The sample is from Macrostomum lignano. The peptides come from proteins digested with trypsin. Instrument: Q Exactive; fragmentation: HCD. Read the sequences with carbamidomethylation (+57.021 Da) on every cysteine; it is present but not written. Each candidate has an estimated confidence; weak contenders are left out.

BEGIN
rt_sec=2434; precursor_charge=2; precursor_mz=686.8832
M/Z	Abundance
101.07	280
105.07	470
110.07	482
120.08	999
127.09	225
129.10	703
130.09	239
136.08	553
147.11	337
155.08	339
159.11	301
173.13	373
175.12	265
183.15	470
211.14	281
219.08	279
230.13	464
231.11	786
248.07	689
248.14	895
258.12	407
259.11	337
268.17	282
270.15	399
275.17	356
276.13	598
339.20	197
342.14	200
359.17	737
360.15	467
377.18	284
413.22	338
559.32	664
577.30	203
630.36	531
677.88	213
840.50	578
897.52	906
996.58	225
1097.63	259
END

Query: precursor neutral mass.
1371.752 Da, i.e. (m/z − 1.00728) × 2.

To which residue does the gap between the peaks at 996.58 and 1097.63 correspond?
The peaks are 101.05 apart, matching threonine (T) with residue mass 101.05.

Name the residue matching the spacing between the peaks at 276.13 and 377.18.
Subtraction gives 101.05, which matches the residue mass of threonine (T) (101.05).

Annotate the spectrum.
y1 +K 147.11 | y3 +GA 275.17 | y7 559.32 | y8 +A 630.36 | y10 +PL 840.50 | y11 +G 897.52 | y12 +V 996.58 | y13 +T 1097.63 | b2 +QF 276.13 | b3 +T 377.18 | y1-H2O 129.10 | y1-NH3 130.09 | b2-H2O 258.12 | b2-NH3 259.11 | b3-H2O 359.17 | b3-NH3 360.15 | a1 101.07 | a2 248.14 | p-H2O 2+ 677.88 | internal GP-CO 127.09 | internal GP 155.08 | internal PL-CO 183.15 | internal PL 211.14 | internal GPL 268.17 | internal GPLA 339.20 | F immonium 120.08

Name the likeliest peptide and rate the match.
QFTVGPLAGGGLGAK (99%)

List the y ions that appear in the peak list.
y1, y3, y7, y8, y10, y11, y12 and y13.

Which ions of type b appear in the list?
b2 and b3.